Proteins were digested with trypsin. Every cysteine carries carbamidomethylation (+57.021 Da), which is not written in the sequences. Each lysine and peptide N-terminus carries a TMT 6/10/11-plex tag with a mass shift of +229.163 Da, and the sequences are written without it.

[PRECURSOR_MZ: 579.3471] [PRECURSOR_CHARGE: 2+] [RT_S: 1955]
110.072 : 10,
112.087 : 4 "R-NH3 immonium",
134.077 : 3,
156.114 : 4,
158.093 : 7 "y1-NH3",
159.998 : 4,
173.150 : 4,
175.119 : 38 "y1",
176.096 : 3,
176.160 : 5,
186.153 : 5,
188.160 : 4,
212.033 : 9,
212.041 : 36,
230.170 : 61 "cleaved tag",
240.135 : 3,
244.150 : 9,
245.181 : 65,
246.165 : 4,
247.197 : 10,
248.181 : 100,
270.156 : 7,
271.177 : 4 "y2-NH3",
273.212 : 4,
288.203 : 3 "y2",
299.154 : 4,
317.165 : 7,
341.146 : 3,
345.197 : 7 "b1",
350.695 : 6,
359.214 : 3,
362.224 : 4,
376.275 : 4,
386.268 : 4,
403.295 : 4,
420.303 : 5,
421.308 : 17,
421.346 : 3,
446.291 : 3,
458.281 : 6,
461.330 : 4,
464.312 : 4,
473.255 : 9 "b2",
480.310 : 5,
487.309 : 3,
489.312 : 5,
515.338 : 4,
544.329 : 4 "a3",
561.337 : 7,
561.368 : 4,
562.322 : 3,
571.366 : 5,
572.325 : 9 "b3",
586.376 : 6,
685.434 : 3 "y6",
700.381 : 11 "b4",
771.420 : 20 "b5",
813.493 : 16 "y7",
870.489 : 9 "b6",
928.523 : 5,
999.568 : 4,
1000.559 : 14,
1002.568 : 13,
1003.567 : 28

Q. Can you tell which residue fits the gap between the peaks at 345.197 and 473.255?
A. The gap is 128.058, which matches glutamine (Q), residue mass 128.059.

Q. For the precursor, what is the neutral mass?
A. The calculation (m/z − 1.00728) × 2 returns 1156.680 Da.

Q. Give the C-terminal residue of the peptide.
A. Arginine [R].

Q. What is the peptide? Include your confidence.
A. DQVQAVIR
Conf.: 99%

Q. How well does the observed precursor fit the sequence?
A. With a calculated m/z of 579.3456, the error comes to +2.5 ppm.